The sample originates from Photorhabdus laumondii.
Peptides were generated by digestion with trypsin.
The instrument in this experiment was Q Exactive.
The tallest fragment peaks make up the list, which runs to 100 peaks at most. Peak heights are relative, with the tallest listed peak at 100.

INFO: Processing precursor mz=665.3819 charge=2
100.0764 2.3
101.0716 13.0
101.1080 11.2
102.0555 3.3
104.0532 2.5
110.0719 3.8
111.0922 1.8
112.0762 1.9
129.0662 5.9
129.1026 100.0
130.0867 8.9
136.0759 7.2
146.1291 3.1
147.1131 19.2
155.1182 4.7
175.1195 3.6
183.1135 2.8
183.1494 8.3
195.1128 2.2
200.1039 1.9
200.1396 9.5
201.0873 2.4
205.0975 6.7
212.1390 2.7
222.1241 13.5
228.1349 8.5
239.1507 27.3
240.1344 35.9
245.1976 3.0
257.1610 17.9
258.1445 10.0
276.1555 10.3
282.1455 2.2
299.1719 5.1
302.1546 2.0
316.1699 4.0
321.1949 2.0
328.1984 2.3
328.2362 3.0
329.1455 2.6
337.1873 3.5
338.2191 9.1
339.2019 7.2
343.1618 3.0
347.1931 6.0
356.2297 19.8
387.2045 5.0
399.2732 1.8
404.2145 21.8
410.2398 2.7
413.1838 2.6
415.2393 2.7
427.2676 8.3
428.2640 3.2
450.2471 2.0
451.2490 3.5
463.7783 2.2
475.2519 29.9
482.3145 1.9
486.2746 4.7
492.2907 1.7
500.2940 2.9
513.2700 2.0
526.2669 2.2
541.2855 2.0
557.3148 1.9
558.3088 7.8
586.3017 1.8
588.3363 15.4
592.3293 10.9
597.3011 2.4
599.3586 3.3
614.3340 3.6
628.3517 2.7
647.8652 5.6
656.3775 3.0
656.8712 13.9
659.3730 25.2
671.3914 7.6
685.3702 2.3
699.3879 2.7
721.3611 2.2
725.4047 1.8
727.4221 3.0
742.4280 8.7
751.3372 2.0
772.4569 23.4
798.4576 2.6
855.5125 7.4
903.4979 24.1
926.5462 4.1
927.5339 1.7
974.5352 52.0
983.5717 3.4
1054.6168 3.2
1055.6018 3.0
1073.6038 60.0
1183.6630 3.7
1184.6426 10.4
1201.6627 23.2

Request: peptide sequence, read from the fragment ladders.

Neutral mass 1328.749 Da (precursor m/z 665.3819, 2+).

For the y series, read from the C-terminus and start from water plus a proton (19.018):
y1 147.1131: +128.0953 = K
y2 276.1555: +129.0424 = E
y3 347.1931: +71.0376 = A
y4 404.2145: +57.0214 = G
y5 475.2519: +71.0374 = A
y6 588.3363: +113.0844 = L/I
y7 659.3730: +71.0367 = A
y8 772.4569: +113.0839 = L/I
y9 903.4979: +131.0410 = M
y10 974.5352: +71.0373 = A
y11 1073.6038: +99.0686 = V
y12 1201.6627: +128.0589 = Q
What is left from the last y ion to MH+: 128.09 = K

In the b series, reading runs from the N-terminus and begins at a proton (1.007):
b2 257.1610: +256.1537 = a gap that may be K + Q (this step gives no order)
b3 356.2297: +99.0687 = V
b4 427.2676: +71.0379 = A
b5 558.3088: +131.0412 = M
b6 671.3914: +113.0826 = L/I
b7 742.4280: +71.0366 = A
b8 855.5125: +113.0845 = L/I
b9 926.5462: +71.0337 = A
b10 983.5717: +57.0255 = G
b11 1054.6168: +71.0451 = A
From the end of the b ladder to the whole peptide (MH+, less water): 257.13 = a gap that may be A + W, or E + K, or R + T (this step gives no order)

The matched peptide reads KQVAMLAIAGAEK and has a calculated mass of 1328.749 Da. The masses do not tell L from I, so that choice is not read from the ladders.

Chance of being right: 0.99
Labelled peaks: {"101.07": "Imm-Q", "101.11": "a1", "102.06": "Imm-E", "104.05": "Imm-M", "129.07": "internal AG", "129.10": "y1-H2O", "130.09": "y1-NH3", "147.11": "y1", "200.10": "internal AGA", "200.14": "internal QV-CO", "201.09": "internal AE", "228.13": "internal QV", "239.15": "b2-H2O", "240.13": "b2-NH3", "257.16": "b2", "258.14": "y2-H2O", "276.16": "y2", "299.17": "internal QVA", "302.15": "internal VAM", "316.17": "internal AML", "328.24": "a3", "329.15": "internal AGAE", "338.22": "b3-H2O", "339.20": "b3-NH3", "347.19": "y3", "356.23": "b3", "387.20": "internal AMLA", "399.27": "a4", "404.21": "y4", "410.24": "b4-NH3", "415.24": "internal VAML", "427.27": "b4", "428.26": "b8 2+", "463.78": "b9 2+", "475.25": "y5", "492.29": "b10 2+", "541.29": "b5-NH3", "558.31": "b5", "588.34": "y6", "592.33": "b12 2+", "656.38": "prec-H2O 2+", "656.87": "prec-NH3 2+", "659.37": "y7", "671.39": "b6", "725.40": "b7-NH3", "742.43": "b7", "772.46": "y8", "855.51": "b8", "903.50": "y9", "926.55": "b9", "927.53": "b9 isotope", "974.54": "y10", "983.57": "b10", "1054.62": "b11", "1055.60": "y11-H2O", "1073.60": "y11", "1184.64": "y12-NH3", "1201.66": "y12"}